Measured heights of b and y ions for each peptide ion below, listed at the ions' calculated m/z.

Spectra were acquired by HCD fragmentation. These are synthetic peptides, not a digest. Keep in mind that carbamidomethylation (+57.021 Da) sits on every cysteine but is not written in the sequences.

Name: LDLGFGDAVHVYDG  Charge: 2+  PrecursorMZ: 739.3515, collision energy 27
191.066[110] "y2"
229.118[970] "b2"
342.202[280] "b3"
354.130[130] "y3"
399.224[230] "b4"
540.243[100] "y10²⁺"
546.292[190] "b5"
562.790[60] "b11²⁺"
590.257[520] "y5"
625.296[290] "y12²⁺"
689.325[150] "y6"
760.362[120] "y7"
875.389[130] "y8"
932.411[1000] "y9"
1079.479[390] "y10"
1124.573[110] "b11"
1136.501[960] "y11"
1249.585[230] "y12"
1364.612[150] "y13"

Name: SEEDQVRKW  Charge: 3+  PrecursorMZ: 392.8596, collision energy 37
205.097[258] "y1"
217.082[484] "b2"
294.684[32] "y4²⁺"
333.192[226] "y2"
358.714[129] "y5²⁺"
416.227[177] "y6²⁺"
480.749[48] "y7²⁺"
489.293[791] "y3"
588.362[1000] "y4"
716.420[677] "y5"
831.447[564] "y6"
960.490[65] "y7"

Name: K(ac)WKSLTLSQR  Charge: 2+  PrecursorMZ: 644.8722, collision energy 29
175.119[100] "y1"
357.192[450] "b2"
390.210[100] "y3"
466.780[220] "y8²⁺"
485.287[70] "b3"
503.294[100] "y4"
559.819[120] "y9²⁺"
604.341[300] "y5"
685.403[60] "b5"
717.425[340] "y6"
786.451[50] "b6"
804.457[990] "y7"
899.535[20] "b7"
932.552[1000] "y8"
1118.632[170] "y9"

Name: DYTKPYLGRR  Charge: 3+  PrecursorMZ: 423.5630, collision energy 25
175.119[30] "y1"
279.098[80] "b2"
380.145[30] "b3"
381.224[420] "y6²⁺"
388.242[20] "y3"
445.272[250] "y7²⁺"
495.796[1000] "y8²⁺"
547.785[20] "b9²⁺"
577.327[50] "y9²⁺"
761.442[30] "y6"

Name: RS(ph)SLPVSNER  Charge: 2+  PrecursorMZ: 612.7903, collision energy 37
175.119[800] "y1"
304.162[60] "y2"
324.107[240] "b2"
351.182[110] "y6²⁺"
407.725[20] "y7²⁺"
411.139[20] "b3"
418.204[70] "y3"
505.237[190] "y4"
524.223[220] "b4"
701.358[1000] "y6"
720.344[60] "b6"
814.442[280] "y7"
901.474[660] "y8"
921.419[40] "b8"
1050.462[50] "b9"